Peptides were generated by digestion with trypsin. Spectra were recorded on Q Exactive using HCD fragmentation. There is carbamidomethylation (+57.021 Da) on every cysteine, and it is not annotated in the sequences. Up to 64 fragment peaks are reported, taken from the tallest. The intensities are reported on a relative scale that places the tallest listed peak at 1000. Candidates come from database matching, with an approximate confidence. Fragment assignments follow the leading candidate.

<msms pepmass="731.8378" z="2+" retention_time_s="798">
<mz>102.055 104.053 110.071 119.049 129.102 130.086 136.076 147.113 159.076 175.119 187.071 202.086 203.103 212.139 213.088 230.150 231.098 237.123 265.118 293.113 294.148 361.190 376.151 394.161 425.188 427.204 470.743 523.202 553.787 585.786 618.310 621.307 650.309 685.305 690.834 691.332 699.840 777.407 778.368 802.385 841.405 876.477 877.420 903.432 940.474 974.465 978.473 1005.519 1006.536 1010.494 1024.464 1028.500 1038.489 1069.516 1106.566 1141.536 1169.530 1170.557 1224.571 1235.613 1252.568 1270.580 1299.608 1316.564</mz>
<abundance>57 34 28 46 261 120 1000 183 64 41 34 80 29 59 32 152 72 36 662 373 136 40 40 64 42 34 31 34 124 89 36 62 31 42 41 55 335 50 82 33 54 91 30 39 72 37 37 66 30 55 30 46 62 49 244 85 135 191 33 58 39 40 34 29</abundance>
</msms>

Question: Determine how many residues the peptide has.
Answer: Peptide length = 11 residues.

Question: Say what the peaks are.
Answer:
| m/z | ion |
|---|---|
| 147.113 | y1 +K |
| 294.148 | y2 +M(ox) |
| 425.188 | y3 +M |
| 685.305 | y5 +PY |
| 841.405 | y6 +R |
| 940.474 | y7 +V |
| 470.743 | y7^2 |
| 1069.516 | y8 +E |
| 1170.557 | y9 +T |
| 585.786 | y9^2 |
| 1299.608 | y10 +E |
| 650.309 | y10^2 |
| 293.113 | b2 +YE |
| 394.161 | b3 +T |
| 523.202 | b4 +E |
| 778.368 | b6 +VR |
| 1038.489 | b8 +PY |
| 1169.530 | b9 +M |
| 1316.564 | b10 +M(ox) |
| 129.102 | y1-H2O |
| 130.086 | y1-NH3 |
| 230.150 | y2-CH4SO |
| 361.190 | y3-CH4SO |
| 621.307 | y5-CH4SO |
| 777.407 | y6-CH4SO |
| 876.477 | y7-CH4SO |
| 1005.519 | y8-CH4SO |
| 1106.566 | y9-CH4SO |
| 553.787 | y9-CH4SO^2 |
| 1235.613 | y10-CH4SO |
| 618.310 | y10-CH4SO^2 |
| 376.151 | b3-H2O |
| 1252.568 | b10-CH4SO |
| 265.118 | a2 |
| 1010.494 | a8 |
| 1141.536 | a9 |
| 699.840 | precursor-CH4SO^2 |
| 203.103 | ET-CO internal |
| 213.088 | ET-H2O internal |
| 231.098 | ET internal |
| 102.055 | imm(E) |
| 104.053 | imm(M) |
| 136.076 | imm(Y) |

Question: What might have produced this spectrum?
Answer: YETEVRPYMM(ox)K
Conf.: firm, 99%
Probable second peptide in the scan: NNDM(ox)ATFDIHDR/2 at m/z 732.81, with y1 175.119, y3 427.204, y6 802.385, y7 903.432, y8 974.465